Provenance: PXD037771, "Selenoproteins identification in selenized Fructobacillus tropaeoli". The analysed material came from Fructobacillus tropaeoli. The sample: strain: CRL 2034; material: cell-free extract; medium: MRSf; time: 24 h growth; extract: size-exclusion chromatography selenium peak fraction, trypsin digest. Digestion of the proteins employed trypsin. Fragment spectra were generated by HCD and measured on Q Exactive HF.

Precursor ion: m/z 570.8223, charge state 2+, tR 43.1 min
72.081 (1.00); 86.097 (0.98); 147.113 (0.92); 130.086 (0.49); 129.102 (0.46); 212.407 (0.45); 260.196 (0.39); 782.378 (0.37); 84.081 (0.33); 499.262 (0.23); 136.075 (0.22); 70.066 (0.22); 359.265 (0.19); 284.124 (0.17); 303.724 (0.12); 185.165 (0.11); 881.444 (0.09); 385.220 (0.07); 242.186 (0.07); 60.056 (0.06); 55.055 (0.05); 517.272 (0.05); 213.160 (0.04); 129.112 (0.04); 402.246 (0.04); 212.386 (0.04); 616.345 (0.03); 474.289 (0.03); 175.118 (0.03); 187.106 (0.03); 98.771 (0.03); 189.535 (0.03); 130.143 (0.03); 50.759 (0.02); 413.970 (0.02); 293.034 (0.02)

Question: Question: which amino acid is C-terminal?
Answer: Lysine [K].

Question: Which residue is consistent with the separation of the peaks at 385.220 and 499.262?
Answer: The spacing of 114.042 matches asparagine (N), whose residue mass is 114.043.

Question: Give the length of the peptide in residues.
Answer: It has 10 residues.

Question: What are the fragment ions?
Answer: 70.07 [imm P], 72.08 [imm V], 84.08 [imm K-NH3], 86.10 [imm L/I], 129.10 [y(1)-H2O], 129.11 [a(1)], 130.09 [y(1)-NH3], 147.11 [y(1)], 185.17 [internal-VL-CO], 213.16 [internal-VL], 242.19 [y(2)-H2O], 260.20 [y(2)], 284.12 [internal-PAD], 359.27 [y(3)], 385.22 [b(3)], 474.29 [y(4)], 499.26 [b(4)], 782.38 [b(7)], 881.44 [b(8)]

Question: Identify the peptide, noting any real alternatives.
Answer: RVENPADVLK
Reliability: 99%